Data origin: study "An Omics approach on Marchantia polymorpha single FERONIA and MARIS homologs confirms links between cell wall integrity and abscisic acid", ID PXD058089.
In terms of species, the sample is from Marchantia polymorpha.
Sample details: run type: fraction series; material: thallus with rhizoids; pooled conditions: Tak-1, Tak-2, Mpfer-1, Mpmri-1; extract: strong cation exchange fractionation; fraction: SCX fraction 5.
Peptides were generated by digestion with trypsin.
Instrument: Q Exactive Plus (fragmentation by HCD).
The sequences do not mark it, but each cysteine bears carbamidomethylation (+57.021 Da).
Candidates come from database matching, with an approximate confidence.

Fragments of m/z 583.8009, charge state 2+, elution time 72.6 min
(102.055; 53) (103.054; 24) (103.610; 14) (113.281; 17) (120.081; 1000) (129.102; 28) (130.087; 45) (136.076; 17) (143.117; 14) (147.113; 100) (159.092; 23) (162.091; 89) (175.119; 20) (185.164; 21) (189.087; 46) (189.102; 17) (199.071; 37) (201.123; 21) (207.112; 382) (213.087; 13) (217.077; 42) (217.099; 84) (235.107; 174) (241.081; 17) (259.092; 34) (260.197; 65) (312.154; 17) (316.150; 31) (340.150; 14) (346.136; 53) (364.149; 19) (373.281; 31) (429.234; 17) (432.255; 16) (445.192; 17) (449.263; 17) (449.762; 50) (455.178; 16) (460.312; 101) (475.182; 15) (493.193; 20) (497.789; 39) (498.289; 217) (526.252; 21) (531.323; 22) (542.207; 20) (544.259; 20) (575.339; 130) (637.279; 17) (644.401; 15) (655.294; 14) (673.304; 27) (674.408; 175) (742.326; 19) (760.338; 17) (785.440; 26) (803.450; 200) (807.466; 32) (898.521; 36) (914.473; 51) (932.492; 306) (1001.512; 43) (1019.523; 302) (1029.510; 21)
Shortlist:
#1 FSEEVDSLIK (99%)
PTMs: none | Precursor error: +0.5 ppm | Cleavages seen: 9 of 9 | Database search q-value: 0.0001 | Observed mass: 1165.587 Da
Peaks accounted for: 102.055 -> imm E, 120.081 -> imm F, 129.102 -> y1-H2O, 130.087 -> y1-NH3, 147.113 -> y1, 201.123 -> int SL, 207.112 -> a2, 217.099 -> b2-H2O, 235.107 -> b2, 241.081 -> int EE-H2O, 259.092 -> int EE, 260.197 -> y2, 316.150 -> int DSL, 346.136 -> b3-H2O, 364.149 -> b3, 373.281 -> y3, 429.234 -> int DSLI, 445.192 -> int SEEV, 460.312 -> y4, 475.182 -> b4-H2O, 493.193 -> b4, 575.339 -> y5, 674.408 -> y6, 785.440 -> y7-H2O, 803.450 -> y7, 914.473 -> y8-H2O, 932.492 -> y8, 1001.512 -> y9-H2O, 1019.523 -> y9